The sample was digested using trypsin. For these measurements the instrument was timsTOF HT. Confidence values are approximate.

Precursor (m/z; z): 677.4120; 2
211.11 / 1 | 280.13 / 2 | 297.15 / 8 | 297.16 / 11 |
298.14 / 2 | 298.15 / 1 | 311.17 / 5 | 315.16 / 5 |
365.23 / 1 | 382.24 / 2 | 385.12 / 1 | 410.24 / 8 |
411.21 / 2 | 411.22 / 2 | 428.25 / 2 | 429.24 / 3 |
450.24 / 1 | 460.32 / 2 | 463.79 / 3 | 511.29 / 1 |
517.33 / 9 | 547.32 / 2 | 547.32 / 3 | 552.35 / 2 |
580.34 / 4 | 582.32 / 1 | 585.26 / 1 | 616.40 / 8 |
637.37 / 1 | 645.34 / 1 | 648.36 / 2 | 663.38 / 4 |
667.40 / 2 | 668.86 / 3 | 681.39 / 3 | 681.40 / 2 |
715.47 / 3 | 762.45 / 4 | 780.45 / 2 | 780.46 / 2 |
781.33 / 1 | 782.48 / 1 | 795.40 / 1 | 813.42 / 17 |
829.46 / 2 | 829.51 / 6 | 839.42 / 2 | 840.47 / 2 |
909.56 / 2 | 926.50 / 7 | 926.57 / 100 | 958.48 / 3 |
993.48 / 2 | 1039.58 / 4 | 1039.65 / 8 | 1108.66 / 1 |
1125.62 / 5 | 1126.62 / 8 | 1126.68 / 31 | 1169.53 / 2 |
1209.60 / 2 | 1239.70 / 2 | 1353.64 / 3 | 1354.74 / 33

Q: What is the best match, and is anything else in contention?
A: NISIPNVVGLTVK (0.99)

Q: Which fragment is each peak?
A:
ion	m/z
b(2)-NH3	211.11
b(3)-H2O	297.15
b(3)-NH3	298.14
int. PNV	311.17
b(3)	315.16
b(4)-H2O	410.24
b(4)-NH3	411.22
b(4)	428.25
y(4)	460.32
y(9)(2+)	463.79
y(5)	517.33
int. PNVVGL	580.34
y(6)	616.40
y(7)	715.47
y(8)	829.51
y(9)	926.57
y(10)	1039.65
y(11)-H2O	1108.66
y(11)	1126.68

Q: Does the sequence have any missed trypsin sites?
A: Zero missed sites.

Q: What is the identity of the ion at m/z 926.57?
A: m/z 926.57: y(9), the last 9 residues (PNVVGLTVK), charge 1+.

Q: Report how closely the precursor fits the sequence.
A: The calculated m/z equals 677.4087; accordingly, the error equals +4.9 ppm.